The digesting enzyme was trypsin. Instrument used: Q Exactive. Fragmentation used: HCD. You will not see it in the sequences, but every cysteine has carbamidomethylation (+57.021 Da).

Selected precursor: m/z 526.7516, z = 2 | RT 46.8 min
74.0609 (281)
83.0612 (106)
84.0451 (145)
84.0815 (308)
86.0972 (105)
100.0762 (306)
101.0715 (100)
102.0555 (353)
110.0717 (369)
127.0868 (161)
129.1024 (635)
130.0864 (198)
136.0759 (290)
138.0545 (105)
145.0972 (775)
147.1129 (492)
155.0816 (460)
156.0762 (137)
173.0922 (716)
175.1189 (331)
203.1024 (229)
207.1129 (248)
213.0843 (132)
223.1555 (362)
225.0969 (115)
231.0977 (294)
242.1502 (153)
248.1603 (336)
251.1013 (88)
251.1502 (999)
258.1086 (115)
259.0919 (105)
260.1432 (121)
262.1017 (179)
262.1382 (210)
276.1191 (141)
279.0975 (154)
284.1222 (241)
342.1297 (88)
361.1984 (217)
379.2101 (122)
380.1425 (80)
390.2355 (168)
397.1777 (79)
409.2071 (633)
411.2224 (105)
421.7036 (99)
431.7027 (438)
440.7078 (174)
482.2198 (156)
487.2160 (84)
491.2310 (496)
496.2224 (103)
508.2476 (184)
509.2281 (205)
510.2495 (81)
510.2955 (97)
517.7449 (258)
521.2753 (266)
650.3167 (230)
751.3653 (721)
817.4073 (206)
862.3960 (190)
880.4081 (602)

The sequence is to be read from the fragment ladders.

For precursor m/z 526.7516 and charge 2+: neutral mass 1051.489 Da.

From a start of water plus a proton (19.018), the y ions read from the C-terminal end:
y1 147.1129: +128.0951 = K
y2 262.1382: +115.0253 = D
y3 390.2355: +128.0973 = K
y4 521.2753: +131.0398 = M
y5 650.3167: +129.0414 = E
y6 751.3653: +101.0486 = T
y7 880.4081: +129.0428 = E
From: last y ion; to: whole peptide (MH+); difference: 172.09 = a gap consistent with A + T

These steps get as far as <172.09>ETEMKDK, leaving the gaps open.

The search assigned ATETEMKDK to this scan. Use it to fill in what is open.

- AT: calculated 172.085, observed 172.09
The peptide's calculated mass is 1051.486 Da.

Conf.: confident
Peaks accounted for:
ion	m/z
immonium T	74.0609
immonium E-H2O	84.0451
immonium K-NH3	84.0815
immonium E	102.0555
y1-H2O	129.1024
y1-NH3	130.0864
a2	145.0972
y1	147.1129
b2-H2O	155.0816
b2	173.0922
int TE-CO	203.1024
int TE	231.0977
int MK	260.1432
y2	262.1382
b3-H2O	284.1222
y3	390.2355
y7-H2O++	431.7027
y7++	440.7078
y8++	491.2310
precursor-H2O++	517.7449
y4	521.2753
y5	650.3167
y6	751.3653
y7-H2O	862.3960
y7	880.4081